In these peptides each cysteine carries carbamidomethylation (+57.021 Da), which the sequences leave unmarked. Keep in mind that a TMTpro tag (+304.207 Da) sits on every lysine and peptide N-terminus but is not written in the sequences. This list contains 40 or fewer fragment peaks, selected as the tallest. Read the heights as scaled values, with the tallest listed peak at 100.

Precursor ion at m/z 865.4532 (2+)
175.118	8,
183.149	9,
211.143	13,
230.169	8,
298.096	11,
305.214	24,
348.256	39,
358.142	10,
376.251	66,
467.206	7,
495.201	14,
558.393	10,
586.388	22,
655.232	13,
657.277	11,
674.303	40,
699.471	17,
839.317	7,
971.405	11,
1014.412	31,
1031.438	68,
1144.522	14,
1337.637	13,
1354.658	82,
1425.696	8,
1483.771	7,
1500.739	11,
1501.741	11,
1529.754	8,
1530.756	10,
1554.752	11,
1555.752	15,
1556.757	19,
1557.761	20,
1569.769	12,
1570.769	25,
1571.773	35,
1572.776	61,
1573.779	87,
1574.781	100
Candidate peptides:
#1 APLIPMEHCTTR [90%]
Chemical formula: C68[13C]7H125N19[15N]2O21S2; Error: -3.3 ppm; Share of listed intensity explained: 52%; Cleavages seen: 5 of 11; Observed mass: 1728.892 Da; Order taken from the database: P2-L3, P5-E7, H8-T11
Assigned peaks: 175.118 is y1 | 183.149 is int. PL-CO | 211.143 is int. PL | 298.096 is int. HC | 305.214 is cleaved tag | 348.256 is a1 | 358.142 is int. PME | 376.251 is b1 | 495.201 is int. PMEH | 558.393 is a3 | 586.388 is b3 | 655.232 is int. PMEHC | 657.277 is y5-NH3 | 674.303 is y5 | 699.471 is b4 | 1014.412 is y8-NH3 | 1031.438 is y8 | 1144.522 is y9 | 1337.637 is y11-NH3 | 1354.658 is y11

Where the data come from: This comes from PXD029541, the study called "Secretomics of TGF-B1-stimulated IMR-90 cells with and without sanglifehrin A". The sample was prepared from Homo sapiens. Recorded for this sample: strain: IMR-90; material: lung fibroblast culture supernatant (secretome); method: TMT multiplexed, Orbitrap Fusion Lumos; extract: tryptic peptides. The protease here was trypsin.